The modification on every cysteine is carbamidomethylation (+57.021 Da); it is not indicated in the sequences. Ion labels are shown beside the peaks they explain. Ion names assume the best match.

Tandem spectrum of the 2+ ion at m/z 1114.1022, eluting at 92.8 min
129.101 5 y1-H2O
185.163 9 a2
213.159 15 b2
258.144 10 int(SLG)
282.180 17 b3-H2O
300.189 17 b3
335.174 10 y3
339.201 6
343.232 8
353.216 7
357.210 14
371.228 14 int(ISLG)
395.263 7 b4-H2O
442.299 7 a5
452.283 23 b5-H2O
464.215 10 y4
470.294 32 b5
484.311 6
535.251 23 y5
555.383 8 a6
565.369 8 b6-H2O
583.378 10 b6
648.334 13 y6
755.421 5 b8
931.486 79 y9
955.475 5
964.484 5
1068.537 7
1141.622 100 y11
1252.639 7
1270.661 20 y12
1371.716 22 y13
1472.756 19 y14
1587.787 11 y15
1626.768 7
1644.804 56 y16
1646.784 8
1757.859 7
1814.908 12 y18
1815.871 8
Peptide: VISLGIGDTTEPIPSVIAEGMK
Assignment confidence: confident, 99%
Molecular formula: C98H167N23O33S | Calculated monoisotopic mass: 2226.1817 Da | Precursor mass error: +3.6 ppm | Matched intensity: 85% | Backbone bonds with an ion: 15 of 21 | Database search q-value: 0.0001 | Source protein: Aminotransferase class I/classII large domain-containing protein (AXG93_4472s1000, A0A176VK80) | Protein's organism: Marchantia polymorpha | Neutral mass: 2226.190 Da | Order not shown by the fragments: V1-I2, P12-I13, P14-V16, G20-K22

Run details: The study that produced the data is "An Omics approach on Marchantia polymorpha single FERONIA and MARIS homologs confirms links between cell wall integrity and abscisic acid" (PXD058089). Origin (species): Marchantia polymorpha. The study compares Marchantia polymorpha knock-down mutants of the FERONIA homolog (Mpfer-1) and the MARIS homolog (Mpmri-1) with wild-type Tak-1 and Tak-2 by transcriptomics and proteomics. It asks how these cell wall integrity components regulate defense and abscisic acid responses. Sample conditions: run type: fraction series; material: thallus with rhizoids; pooled conditions: Tak-1, Tak-2, Mpfer-1, Mpmri-1; extract: strong cation exchange fractionation; fraction: SCX fraction 6. Digestion was done with trypsin. The instrument in this experiment was Q Exactive Plus; ions were fragmented by HCD.